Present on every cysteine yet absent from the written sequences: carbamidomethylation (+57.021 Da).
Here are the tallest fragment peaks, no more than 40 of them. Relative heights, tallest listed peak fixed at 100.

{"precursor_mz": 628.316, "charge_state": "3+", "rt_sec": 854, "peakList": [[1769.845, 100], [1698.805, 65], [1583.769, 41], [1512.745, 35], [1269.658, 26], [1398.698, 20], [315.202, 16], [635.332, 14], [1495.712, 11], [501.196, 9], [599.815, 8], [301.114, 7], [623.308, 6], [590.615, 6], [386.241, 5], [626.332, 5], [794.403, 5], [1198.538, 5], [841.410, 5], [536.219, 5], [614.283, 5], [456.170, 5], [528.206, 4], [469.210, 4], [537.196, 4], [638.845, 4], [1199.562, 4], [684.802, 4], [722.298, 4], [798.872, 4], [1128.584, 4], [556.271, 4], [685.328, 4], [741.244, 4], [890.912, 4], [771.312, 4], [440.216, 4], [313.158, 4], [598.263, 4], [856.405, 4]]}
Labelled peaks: 315.202 = y3 +PAK, 386.241 = y4 +A, 599.815 = y11++, 1269.658 = y12 +A, 635.332 = y12++, 1398.698 = y13 +E, 1512.745 = y14 +N, 1583.769 = y15 +A, 1698.805 = y16 +D, 1769.845 = y17 +A, 614.283 = b6, 626.332 = y12-H2O++, 1495.712 = y14-NH3, 301.114 = internal DAN
Ranking: {"IADANEAAAQREEQAPAK": 0.99}
Elemental formula: C77H127N25O30
Theoretical neutral mass: 1881.9181 Da
Share of listed intensity explained: 76%
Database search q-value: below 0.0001
Protein match: Helicase HerA-like C-terminal domain-containing protein (SAMN05444388_11114, A0A1M5T770)
Protein positions: 449-466
Observed mass: 1881.926 Da

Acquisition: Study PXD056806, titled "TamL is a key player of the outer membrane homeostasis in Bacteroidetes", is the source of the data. The analysed material came from Flavobacterium johnsoniae. Conditions of this sample: medium: CYE medium. enzyme=trypsin. MS/MS acquired on timsTOF Pro.